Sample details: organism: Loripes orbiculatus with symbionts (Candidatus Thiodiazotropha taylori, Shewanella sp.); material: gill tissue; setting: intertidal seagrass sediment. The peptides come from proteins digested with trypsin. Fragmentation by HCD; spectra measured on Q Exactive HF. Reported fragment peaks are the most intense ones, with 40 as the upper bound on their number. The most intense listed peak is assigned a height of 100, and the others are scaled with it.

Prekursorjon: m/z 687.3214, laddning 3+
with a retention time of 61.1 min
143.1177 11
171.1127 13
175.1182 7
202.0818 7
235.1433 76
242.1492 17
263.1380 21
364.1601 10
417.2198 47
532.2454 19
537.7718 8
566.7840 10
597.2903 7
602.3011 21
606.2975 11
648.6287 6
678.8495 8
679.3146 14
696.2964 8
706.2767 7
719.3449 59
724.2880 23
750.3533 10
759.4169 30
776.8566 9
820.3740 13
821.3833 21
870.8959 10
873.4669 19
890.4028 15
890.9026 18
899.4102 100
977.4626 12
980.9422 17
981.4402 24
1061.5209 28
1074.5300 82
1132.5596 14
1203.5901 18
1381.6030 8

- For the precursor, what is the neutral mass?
  With 1.00728 as the proton mass, (m/z − 1.00728) × 3 = 2058.942 Da.

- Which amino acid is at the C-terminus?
  R, arginine.

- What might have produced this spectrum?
  VYGTSDPEHPGVAAFN[Deamidated]GQGR
Assignment confidence: high, 99%
Close rivals: n/a

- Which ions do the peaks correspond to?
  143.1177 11 int. VA-28
171.1127 13 int. VA
175.1182 7 y1
202.0818 7 ?
235.1433 76 a2
242.1492 17 int. VAA
263.1380 21 b2
364.1601 10 int. PEH
417.2198 47 y4
532.2454 19 y5
537.7718 8 y11(2+)
566.7840 10 ?
597.2903 7 ?
602.3011 21 ?
606.2975 11 y12(2+)
648.6287 6 ?
678.8495 8 ?
679.3146 14 y6
696.2964 8 ?
706.2767 7 ?
719.3449 59 y14(2+)
724.2880 23 ?
750.3533 10 y7
759.4169 30 ?
776.8566 9 y15(2+)
820.3740 13 y16(2+)
821.3833 21 y8
870.8959 10 y17(2+)
873.4669 19 ?
890.4028 15 y18-18(2+)
890.9026 18 y18-17(2+)
899.4102 100 y18(2+)
977.4626 12 ?
980.9422 17 y19(2+)
981.4402 24 y19(2+) 13C
1061.5209 28 ?
1074.5300 82 y11
1132.5596 14 ?
1203.5901 18 ?
1381.6030 8 ?

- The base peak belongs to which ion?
  At m/z 899.4102 the ion is y18(2+), which denotes the last 18 residues (GTSDPEHPGVAAFNGQGR), charge 2+.

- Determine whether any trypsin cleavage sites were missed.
  Missed cleavages: none.

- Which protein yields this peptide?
  sulfate adenylyltransferase (sat, A0A9E4KG97, Candidatus Thiodiazotropha), residues 49 to 68.

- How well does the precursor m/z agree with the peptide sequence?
  Theory gives m/z 687.3205; the error is then +1.4 ppm.